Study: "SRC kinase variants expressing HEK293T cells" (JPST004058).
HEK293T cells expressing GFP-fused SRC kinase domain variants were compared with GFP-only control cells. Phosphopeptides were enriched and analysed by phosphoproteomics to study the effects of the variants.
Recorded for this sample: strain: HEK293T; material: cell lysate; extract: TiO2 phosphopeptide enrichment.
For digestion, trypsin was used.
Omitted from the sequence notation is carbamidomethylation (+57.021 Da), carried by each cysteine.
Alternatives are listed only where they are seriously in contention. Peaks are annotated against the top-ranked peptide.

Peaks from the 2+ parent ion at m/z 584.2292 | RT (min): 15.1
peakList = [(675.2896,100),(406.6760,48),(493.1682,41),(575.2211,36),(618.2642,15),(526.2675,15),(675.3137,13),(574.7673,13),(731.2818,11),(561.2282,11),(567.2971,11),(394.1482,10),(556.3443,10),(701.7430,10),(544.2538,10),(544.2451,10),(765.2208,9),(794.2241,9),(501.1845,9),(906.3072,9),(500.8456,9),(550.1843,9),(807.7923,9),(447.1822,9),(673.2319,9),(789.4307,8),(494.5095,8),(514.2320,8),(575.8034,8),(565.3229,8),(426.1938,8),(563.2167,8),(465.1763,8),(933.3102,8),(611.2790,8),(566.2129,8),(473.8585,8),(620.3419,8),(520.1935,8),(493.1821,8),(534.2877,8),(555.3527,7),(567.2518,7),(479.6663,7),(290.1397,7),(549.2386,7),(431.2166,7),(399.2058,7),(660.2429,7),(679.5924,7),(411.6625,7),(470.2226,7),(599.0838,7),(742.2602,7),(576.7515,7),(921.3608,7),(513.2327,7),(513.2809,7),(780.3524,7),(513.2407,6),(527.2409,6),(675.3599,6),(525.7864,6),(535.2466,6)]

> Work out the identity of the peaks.
406.68 (y(6)++); 465.18 (a(4)); 493.17 (b(4)); 520.19 (y(8)-NH3++); 535.25 (parent-H3PO4++); 550.18 (b(5)); 575.22 (parent-H2O++); 618.26 (y(4)); 675.29 (y(5)); 906.31 (b(7))

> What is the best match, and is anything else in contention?
[-17.0265]-QDEHGY[+79.9663]ISR
Match probability: 95%

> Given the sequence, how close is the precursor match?
Referenced to the computed m/z of 584.2270, the error is +3.8 ppm.